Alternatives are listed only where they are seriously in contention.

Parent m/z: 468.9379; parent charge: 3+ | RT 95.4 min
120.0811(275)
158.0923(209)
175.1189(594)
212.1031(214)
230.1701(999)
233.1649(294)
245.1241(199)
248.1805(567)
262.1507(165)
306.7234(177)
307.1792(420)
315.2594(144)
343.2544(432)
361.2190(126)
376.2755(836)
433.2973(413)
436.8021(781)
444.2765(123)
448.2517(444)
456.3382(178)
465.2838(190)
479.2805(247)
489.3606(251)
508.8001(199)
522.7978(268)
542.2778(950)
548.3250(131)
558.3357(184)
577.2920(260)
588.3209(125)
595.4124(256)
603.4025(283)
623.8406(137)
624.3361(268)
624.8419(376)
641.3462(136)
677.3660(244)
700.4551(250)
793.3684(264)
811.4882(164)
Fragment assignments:
| m/z | ion |
|---|---|
| 158.0923 | y1-NH3+ |
| 175.1189 | y1+ |
| 230.1701 | intact tag |
| 245.1241 | y2-NH3+ |
| 262.1507 | y2+ |
| 306.7234 | b3++ |
| 315.2594 | a1+ |
| 343.2544 | b1+ |
| 361.2190 | y3+ |
| 448.2517 | y4+ |
| 456.3382 | b2+ |
| 479.2805 | b6++ |
| 522.7978 | b7++ |
| 577.2920 | y5+ |
| 595.4124 | b3-NH3+ |
| 793.3684 | y7+ |
| 811.4882 | b5-NH3+ |
Peptide candidates:
1) (+229.16)-LLRSEESVSR 99%
PTMs: a TMT 6/10/11-plex tag on the N-terminus | Calculated monoisotopic mass: 1403.7935 Da | Mass error: -1.2 ppm | Backbone bonds with an ion: 8 of 9 | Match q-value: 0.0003 | Species: Homo sapiens | Observed mass: 1403.792 Da

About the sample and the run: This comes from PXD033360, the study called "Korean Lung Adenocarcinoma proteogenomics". The sample derives from Homo sapiens. Experimental condition: material: lung tissue; clinical group: never-smoker lung adenocarcinoma without EGFR or ALK alteration; extract: tryptic peptides, high-pH reversed-phase fraction, global proteome; fraction: 21. The protein sample was treated with trypsin for digestion. MS/MS on Q Exactive, fragmentation by HCD.